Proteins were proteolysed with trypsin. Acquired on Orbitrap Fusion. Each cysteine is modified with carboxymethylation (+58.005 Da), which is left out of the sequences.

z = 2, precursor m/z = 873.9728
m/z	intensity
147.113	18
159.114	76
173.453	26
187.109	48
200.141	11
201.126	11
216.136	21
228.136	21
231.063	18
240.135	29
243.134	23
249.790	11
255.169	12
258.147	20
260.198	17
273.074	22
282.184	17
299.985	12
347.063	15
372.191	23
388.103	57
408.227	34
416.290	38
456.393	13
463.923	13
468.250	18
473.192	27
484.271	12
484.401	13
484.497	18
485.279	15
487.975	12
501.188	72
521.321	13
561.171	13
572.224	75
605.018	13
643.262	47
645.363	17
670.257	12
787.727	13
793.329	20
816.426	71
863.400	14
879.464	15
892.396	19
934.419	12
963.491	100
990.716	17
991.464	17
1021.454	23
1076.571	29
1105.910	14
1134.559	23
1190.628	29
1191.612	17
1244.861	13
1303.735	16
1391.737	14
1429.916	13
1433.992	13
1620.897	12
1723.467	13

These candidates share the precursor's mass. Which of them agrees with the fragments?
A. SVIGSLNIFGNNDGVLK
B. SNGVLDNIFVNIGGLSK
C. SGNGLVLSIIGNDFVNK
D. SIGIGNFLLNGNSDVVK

A = SVIGSLNIFGNNDGVLK. Matched b and y ions stand at 9 for A, 1 for B, 1 for C and 3 for D.

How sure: almost certain, 99%
Assigned peaks:
y1	147.113
y2	260.198
y4	416.290
y6	645.363
y8	816.426
y9	963.491
y10	1076.571
y11	1190.628
b2	187.109
b3-H2O	282.184
a2	159.114
internal-IGS-H2O	240.135
internal-IGS	258.147
internal-GSLN	372.191